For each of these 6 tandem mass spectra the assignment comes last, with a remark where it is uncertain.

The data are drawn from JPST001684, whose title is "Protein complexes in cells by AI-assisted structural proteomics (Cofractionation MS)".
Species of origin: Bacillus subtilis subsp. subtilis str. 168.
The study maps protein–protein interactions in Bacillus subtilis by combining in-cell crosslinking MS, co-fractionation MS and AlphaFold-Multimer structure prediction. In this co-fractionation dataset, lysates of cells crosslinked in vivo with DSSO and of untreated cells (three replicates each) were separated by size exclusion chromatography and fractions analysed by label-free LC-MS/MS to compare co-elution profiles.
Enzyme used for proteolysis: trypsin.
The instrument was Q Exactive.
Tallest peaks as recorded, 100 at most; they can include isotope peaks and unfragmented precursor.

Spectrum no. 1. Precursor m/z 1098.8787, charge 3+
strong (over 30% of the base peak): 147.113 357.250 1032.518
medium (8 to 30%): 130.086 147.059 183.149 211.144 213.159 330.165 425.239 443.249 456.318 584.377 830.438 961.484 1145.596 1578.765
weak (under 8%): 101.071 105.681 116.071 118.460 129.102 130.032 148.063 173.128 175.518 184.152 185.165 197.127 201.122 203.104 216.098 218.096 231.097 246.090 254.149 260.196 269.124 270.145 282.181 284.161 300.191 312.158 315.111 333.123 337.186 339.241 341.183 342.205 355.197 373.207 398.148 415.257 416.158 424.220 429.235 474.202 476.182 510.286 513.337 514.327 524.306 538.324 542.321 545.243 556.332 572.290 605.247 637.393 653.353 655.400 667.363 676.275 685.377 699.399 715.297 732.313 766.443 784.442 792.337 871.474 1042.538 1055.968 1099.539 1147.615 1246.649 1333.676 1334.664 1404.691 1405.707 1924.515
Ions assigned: 101.071 Q immonium, 129.102 y_1-H2O, 130.086 y_1-NH3, 147.113 y_1, 173.128 internal SI-CO, 183.149 internal PI-CO, 184.152 internal PI-CO+i, 185.165 a_2, 197.127 internal VP, 201.122 internal SI, 211.144 internal PI, 213.159 b_2, 216.098 internal SQ, 218.096 internal C[+71.0371]A-CO, 231.097 internal SE[+14.0157], 246.090 internal C[+71.0371]A, 254.149 internal GVP, 260.196 y_2, 282.181 b_3-H2O, 300.191 b_3, 315.111 internal C[+71.0371]AS-H2O, 330.165 internal VSE[+14.0157], 333.123 internal C[+71.0371]AS, 357.250 y_3, 373.207 internal ASTL, 415.257 a_4, 425.239 b_4-H2O, 429.235 internal VSE[+14.0157]V, 443.249 b_4, 456.318 y_4, 513.337 y_5, 524.306 b_5-H2O, 542.321 b_5, 584.377 y_6, 637.393 b_6-H2O, 655.400 b_6, 699.399 y_7, 784.442 b_7, 830.438 y_8, 871.474 b_8, 961.484 y_9, 1032.518 y_10, 1042.538 b_10, 1145.596 y_11, 1246.649 y_12, 1333.676 y_13, 1578.765 y_15
First choice: LVSE[+14.0157]VLESNGSTSQASIC[+71.0371]ASTLAMMDAGVPIK [40%]
Neutral mass: 3293.614 Da

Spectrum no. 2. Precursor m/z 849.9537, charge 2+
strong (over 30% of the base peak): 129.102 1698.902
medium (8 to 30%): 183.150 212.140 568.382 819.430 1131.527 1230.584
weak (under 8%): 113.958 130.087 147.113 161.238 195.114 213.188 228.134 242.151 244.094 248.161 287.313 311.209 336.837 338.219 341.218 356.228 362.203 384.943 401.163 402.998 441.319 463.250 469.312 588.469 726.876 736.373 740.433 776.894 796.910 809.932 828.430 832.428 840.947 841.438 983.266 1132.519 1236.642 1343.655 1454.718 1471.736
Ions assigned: 129.102 y_1-H2O, 130.087 y_1-NH3, 147.113 y_1, 248.161 y_2, 338.219 b_3-H2O, 341.218 internal VQL, 356.228 b_3, 362.203 y_3, 441.319 a_4, 463.250 y_4, 469.312 b_4, 568.382 b_5, 736.373 y_13²⁺, 740.433 b_7, 776.894 b_14²⁺, 840.947 precursor-H2O²⁺, 841.438 precursor-NH3²⁺, 1131.527 y_10, 1230.584 y_11, 1236.642 b_11, 1454.718 y_13-NH3, 1471.736 y_13, 1698.902 precursor
First choice: KVQLVGDDLFVTNTK with a sodium ion in place of a proton (+21.982 Da) (unlocalised) [90%]
Neutral mass: 1697.893 Da

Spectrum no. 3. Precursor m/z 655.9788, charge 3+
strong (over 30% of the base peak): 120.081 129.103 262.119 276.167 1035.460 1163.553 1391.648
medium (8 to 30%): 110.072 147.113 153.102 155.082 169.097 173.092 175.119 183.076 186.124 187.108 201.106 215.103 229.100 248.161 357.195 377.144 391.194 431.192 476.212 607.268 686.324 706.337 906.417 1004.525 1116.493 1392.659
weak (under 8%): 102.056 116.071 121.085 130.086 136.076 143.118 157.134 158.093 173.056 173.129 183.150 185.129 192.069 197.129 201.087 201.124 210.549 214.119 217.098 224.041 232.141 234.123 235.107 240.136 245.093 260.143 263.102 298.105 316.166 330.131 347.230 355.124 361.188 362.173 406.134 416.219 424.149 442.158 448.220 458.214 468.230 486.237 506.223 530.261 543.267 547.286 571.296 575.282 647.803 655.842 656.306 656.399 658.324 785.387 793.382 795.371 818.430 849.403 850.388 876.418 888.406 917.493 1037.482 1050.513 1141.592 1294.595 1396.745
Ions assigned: no assignments
First choice: no peptide assigned
Neutral mass: 1964.915 Da

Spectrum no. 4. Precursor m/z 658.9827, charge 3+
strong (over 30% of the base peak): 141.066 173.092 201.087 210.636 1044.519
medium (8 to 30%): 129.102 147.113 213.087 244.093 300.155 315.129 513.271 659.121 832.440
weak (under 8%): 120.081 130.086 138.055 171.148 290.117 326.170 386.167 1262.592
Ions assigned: 129.102 y_1-H2O, 130.086 y_1-NH3, 147.113 y_1, 173.092 a_2, 201.087 b_2, 213.087 internal PD, 244.093 internal NE, 290.117 internal AAM(ox), 300.155 b_3, 315.129 internal NEA, 326.170 internal PDL, 386.167 internal NEAA, 513.271 b_5, 832.440 y_7, 1044.519 y_9, 1262.592 y_11
First choice: GE(me)VVNEAAM(ox)PDLTDDQLK [40%]
Neutral mass: 1973.926 Da

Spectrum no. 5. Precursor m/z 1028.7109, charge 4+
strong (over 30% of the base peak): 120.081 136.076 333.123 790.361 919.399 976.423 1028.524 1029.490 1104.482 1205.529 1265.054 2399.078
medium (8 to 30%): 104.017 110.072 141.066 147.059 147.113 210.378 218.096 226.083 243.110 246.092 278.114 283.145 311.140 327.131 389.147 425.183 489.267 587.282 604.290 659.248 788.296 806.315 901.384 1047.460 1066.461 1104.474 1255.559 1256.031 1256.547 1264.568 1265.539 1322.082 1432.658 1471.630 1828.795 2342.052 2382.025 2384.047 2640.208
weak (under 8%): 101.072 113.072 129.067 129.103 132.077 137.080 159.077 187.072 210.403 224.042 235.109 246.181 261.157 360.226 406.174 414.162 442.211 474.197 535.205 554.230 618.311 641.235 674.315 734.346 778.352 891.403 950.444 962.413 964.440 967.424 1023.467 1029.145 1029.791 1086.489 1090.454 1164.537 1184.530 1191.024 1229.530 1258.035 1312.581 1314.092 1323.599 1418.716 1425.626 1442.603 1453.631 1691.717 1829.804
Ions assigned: no assignments
First choice: unassigned
Neutral mass: 4110.814 Da

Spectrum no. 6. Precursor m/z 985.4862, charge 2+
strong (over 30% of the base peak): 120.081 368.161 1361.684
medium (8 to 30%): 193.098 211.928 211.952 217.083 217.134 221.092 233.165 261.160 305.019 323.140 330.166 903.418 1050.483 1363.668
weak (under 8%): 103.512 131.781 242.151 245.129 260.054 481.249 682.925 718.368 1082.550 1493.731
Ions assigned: no assignments
First choice: none found
Neutral mass: 1968.958 Da